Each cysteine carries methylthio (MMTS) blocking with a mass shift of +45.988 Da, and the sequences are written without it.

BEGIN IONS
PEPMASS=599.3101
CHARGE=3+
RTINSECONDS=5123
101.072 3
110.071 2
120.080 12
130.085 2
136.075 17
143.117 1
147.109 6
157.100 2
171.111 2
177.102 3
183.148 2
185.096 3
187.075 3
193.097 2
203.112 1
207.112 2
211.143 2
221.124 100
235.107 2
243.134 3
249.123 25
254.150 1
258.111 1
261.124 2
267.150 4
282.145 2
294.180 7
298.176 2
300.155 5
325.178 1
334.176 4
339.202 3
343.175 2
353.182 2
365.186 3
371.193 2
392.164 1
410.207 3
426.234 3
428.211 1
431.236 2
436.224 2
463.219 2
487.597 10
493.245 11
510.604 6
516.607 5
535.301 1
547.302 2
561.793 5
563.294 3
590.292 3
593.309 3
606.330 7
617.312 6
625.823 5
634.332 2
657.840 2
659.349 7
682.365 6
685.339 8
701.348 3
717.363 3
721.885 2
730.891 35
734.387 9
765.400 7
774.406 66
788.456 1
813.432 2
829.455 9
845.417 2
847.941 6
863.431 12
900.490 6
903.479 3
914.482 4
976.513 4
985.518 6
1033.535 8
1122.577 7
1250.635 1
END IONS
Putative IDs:
  TFSPLQHATKPYMFK	0.99
Mods: none; Monoisotopic mass: 1794.9127 Da; Error: -2.4 ppm; Explained intensity: 51%; Bonds covered: 11 of 14; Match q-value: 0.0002; Precursor neutral mass: 1794.908 Da
Assigned peaks: 101.072 -> imm(Q) | 110.071 -> imm(H) | 120.080 -> imm(F) | 130.085 -> y1-NH3 | 136.075 -> imm(Y) | 183.148 -> int PL-CO | 207.112 -> int FS-CO | 211.143 -> int PL | 235.107 -> int FS | 249.123 -> b2 | 261.124 -> int PY | 294.180 -> y2 | 298.176 -> int SPL | 339.202 -> int PLQ | 343.175 -> y5 2+ | 392.164 -> int PYM | 426.234 -> int SPLQ | 487.597 -> y12 3+ | 516.607 -> y13 3+ | 547.302 -> int PLQHA | 561.793 -> y9 2+ | 593.309 -> prec-H2O 3+ | 617.312 -> y10-NH3 2+ | 625.823 -> y10 2+ | 682.365 -> y11 2+ | 685.339 -> y5 | 721.885 -> y12-H2O 2+ | 730.891 -> y12 2+ | 765.400 -> y13-H2O 2+ | 774.406 -> y13 2+ | 813.432 -> y6 | 847.941 -> y14 2+ | 914.482 -> y7 | 985.518 -> y8 | 1122.577 -> y9 | 1250.635 -> y10

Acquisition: Species sampled: Heligmosomoides polygyrus bakeri. Sample conditions: material: excretory-secretory products; time: L4 stage (6 days post infection). Protein cleavage by trypsin. The mass spectrometer was LTQ Orbitrap Elite.